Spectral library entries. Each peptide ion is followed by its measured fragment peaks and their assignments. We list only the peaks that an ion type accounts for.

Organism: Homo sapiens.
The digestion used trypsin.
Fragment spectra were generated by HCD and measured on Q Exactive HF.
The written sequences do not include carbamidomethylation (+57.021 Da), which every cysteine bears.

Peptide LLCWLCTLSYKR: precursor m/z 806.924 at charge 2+
* 133.043 -> 41 (imm(C(cam)))
* 136.076 -> 64 (imm(Y))
* 159.092 -> 78 (imm(W))
* 175.119 -> 39 (y1)
* 199.180 -> 28 (a2)
* 201.123 -> 10 (LS internal)
* 227.175 -> 17 (b2)
* 319.122 -> 36 (CW-CO internal)
* 347.116 -> 28 (CW internal)
* 387.205 -> 51 (b3)
* 460.202 -> 21 (LCW internal)
* 553.309 -> 18 (y4)
* 666.396 -> 10 (y5)
* 693.837 -> 24 (y10^2)
* 767.436 -> 36 (y6)
* 909.459 -> 8 (y7-H2O)
* 910.449 -> 9 (y7-NH3)
* 927.471 -> 100 (y7)
* 1040.558 -> 91 (y8)
* 1226.633 -> 54 (y9)
* 1386.678 -> 31 (y10)
Match probability: 99%

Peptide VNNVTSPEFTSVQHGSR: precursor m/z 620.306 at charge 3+
* 173.129 -> 22 (VT-CO internal)
* 175.119 -> 27 (y1)
* 186.124 -> 31 (a2)
* 197.092 -> 14 (b2-NH3)
* 199.108 -> 28 (PE-CO internal)
* 201.123 -> 13 (VT internal)
* 214.119 -> 57 (b2)
* 227.102 -> 34 (PE internal)
* 229.094 -> 20 (NN internal)
* 319.172 -> 20 (y3)
* 328.161 -> 42 (b3)
* 456.229 -> 24 (y4)
* 509.755 -> 14 (y9^2)
* 584.288 -> 37 (y5)
* 622.804 -> 100 (y11^2)
* 666.319 -> 21 (y12^2)
* 683.357 -> 16 (y6)
* 770.391 -> 55 (y7)
* 871.436 -> 71 (y8)
* 1018.505 -> 63 (y9)
* 1147.544 -> 24 (y10)
* 1244.604 -> 54 (y11)
Match probability: 99%